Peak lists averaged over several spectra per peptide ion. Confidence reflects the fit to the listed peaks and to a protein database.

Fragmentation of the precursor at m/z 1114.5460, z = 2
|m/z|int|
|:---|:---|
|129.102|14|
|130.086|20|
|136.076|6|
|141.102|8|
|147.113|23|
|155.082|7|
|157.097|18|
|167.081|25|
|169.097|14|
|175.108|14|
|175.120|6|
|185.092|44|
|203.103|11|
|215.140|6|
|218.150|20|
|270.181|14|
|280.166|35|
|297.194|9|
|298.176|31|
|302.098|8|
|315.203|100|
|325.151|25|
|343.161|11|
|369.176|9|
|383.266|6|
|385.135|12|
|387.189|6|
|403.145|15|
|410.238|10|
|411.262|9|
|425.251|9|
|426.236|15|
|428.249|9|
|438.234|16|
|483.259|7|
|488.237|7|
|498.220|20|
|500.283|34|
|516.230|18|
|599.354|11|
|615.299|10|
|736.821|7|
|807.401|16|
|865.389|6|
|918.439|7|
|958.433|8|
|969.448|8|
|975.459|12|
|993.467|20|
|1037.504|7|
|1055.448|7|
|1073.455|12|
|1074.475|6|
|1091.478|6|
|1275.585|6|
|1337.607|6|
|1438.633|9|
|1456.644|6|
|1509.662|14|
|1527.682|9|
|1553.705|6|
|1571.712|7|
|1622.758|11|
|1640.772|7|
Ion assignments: y1 at 147.11; y2 at 218.15; y3 at 315.20; y6 at 599.35; y10 at 1037.50; b2 at 203.10; b4 at 387.19; y1-H2O at 129.10; y1-NH3 at 130.09; y3-H2O at 297.19; y3-NH3 at 298.18; y4-H2O at 425.25; y4-NH3 at 426.24; y5-NH3 at 483.26; y14-NH3 at 1527.68; b2-H2O at 185.09; b4-H2O at 369.18; a2 at 175.11; int(PA-CO) at 141.10; int(VG) at 157.10; int(PA) at 169.10; int(TL) at 215.14; int(LVG) at 270.18; int(PSII) at 411.26; Imm-Y at 136.08
Peptide: TTPSIIAYTQDGETLVGQPAK + a potassium ion in place of a proton (+37.956 Da) (site open) (prob. 90%)
Protein match: Chaperone protein DnaK (dnaK, P0A6Y8)

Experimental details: The sample under study is from Escherichia coli. The peptide ions were fragmented by HCD.